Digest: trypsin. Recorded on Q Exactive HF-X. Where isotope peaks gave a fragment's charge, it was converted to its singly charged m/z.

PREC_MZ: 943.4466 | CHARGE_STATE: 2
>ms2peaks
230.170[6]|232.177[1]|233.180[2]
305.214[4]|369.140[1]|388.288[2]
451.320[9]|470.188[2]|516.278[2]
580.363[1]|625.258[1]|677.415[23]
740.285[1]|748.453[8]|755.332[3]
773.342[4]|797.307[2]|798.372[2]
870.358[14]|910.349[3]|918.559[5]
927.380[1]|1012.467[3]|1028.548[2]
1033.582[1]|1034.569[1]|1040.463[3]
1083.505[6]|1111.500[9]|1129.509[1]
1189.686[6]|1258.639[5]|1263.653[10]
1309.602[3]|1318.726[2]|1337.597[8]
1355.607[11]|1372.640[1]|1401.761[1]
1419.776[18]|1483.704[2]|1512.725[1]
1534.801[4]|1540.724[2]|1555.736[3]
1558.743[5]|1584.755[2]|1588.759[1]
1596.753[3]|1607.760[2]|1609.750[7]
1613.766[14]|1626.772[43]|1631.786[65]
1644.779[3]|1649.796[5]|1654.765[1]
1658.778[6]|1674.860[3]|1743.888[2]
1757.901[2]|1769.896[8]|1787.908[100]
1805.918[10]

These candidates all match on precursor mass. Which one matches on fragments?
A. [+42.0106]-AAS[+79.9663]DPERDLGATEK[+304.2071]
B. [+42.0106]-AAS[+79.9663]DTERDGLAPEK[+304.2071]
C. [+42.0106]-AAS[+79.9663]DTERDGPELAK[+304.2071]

B, sequence [+42.0106]-AAS[+79.9663]DTERDGLAPEK[+304.2071]. Tally of matched b and y ions: 4 for A, 10 for B and 7 for C.

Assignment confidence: 0.98
Labelled peaks:
305.214,tag ion
369.140,b4-H3PO4+
451.320,y1+
470.188,b5-H3PO4+
580.363,y2+
677.415,y3+
748.453,y4+
755.332,b7-H3PO4+
870.358,b8-H3PO4+
918.559,y6+
927.380,b9-H3PO4+
1033.582,y7+
1040.463,b10-H3PO4+
1111.500,b11-H3PO4+
1189.686,y8+
1318.726,y9+
1337.597,b13-H3PO4+
1401.761,y10-H2O+
1419.776,y10+
1534.801,y11+
1674.860,y13-H3PO4+